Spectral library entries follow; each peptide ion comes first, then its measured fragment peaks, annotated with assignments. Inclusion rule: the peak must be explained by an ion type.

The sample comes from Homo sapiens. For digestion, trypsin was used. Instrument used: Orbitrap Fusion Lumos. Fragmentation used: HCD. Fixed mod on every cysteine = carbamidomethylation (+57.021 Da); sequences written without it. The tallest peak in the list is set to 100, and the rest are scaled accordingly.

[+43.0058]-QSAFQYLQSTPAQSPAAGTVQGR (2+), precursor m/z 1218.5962
120.081	28	imm(F)
136.076	17	imm(Y)
143.081	6	internal AA
172.072	8	b(1)
175.120	16	y(1)
216.098	6	internal QS
232.140	9	y(2)
241.094	12	b(2)-18
259.104	9	b(2)
276.135	14	internal FQ
297.156	6	internal PAQ
312.131	32	b(3)-18
313.115	12	b(3)-17
330.141	33	b(3)
360.199	10	y(3)
434.205	8	internal SAFQ
459.268	6	y(4)
460.185	7	b(4)-17
477.210	22	b(4)
605.268	11	b(5)
617.338	13	y(6)
688.375	6	y(7)
751.306	7	b(6)-17
768.333	29	b(6)
856.468	33	y(9)
881.415	6	b(7)
943.497	25	y(10)
1222.619	7	y(13)-17
1239.646	100	y(13)
1340.696	18	y(14)
1427.723	27	y(15)
1538.759	7	y(16)-17
1555.785	13	y(16)
1668.873	9	y(17)
Certainty: highly likely, 90%

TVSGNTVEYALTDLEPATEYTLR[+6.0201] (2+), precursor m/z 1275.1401
173.129	18	a(2)
181.140	10	y(1)
201.124	12	b(2)
259.103	9	internal SGN
327.166	8	b(4)-18
360.153	15	internal SGNT
441.211	19	b(5)-18
459.219	12	b(5)
542.258	18	b(6)-18
558.336	12	y(4)
956.516	100	y(8)
1085.562	22	y(9)
1198.642	39	y(10)
1313.674	24	y(11)
1414.721	42	y(12)
1527.804	30	y(13)
1598.840	25	y(14)
1761.907	16	y(15)
1890.957	13	y(16)
Certainty: almost certain, 99%